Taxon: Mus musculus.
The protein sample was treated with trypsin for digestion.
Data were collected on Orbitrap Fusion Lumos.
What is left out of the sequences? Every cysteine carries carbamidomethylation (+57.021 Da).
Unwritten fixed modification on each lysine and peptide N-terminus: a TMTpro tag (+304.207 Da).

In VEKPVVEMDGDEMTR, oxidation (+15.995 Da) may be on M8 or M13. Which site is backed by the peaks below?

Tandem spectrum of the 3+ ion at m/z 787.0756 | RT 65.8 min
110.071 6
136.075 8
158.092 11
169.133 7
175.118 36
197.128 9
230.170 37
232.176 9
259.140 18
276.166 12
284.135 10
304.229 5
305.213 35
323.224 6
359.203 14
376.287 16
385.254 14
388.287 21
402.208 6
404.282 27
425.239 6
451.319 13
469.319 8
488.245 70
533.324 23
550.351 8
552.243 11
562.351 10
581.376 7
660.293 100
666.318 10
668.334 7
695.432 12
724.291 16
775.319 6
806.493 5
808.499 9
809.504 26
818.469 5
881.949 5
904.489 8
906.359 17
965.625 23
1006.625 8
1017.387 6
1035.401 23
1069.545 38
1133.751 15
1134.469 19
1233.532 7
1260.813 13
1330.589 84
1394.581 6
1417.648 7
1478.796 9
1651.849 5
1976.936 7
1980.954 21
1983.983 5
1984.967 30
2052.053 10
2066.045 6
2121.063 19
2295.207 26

There is a fit between y4 at 552.243, y6 at 724.291 and b11^2+ at 904.489 and M13, and none between y4 at 552.243, y6 at 724.291 and b11^2+ at 904.489 and M8. The modification is on M13: VEKPVVEMDGDEM[+15.9949]TR.

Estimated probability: 99%
Annotation: 158.092: y1-NH3, 175.118: y1, 259.140: y2-NH3, 276.166: y2, 305.213: intact tag, 359.203: y3-CH4SO, 376.287: a1, 404.282: b1, 425.239: internal PVVE, 488.245: y4-CH4SO, 533.324: b2, 552.243: y4, 581.376: b5^2+, 660.293: y6-CH4SO, 695.432: b7^2+, 724.291: y6, 775.319: y7-CH4SO, 818.469: b9^2+, 904.489: b11^2+, 906.359: y8-CH4SO, 965.625: b3, 1035.401: y9-CH4SO, 1134.469: y10-CH4SO, 1233.532: y11-CH4SO, 1260.813: b6, 1330.589: y12-CH4SO, 1394.581: y12, 2066.045: b13-H2O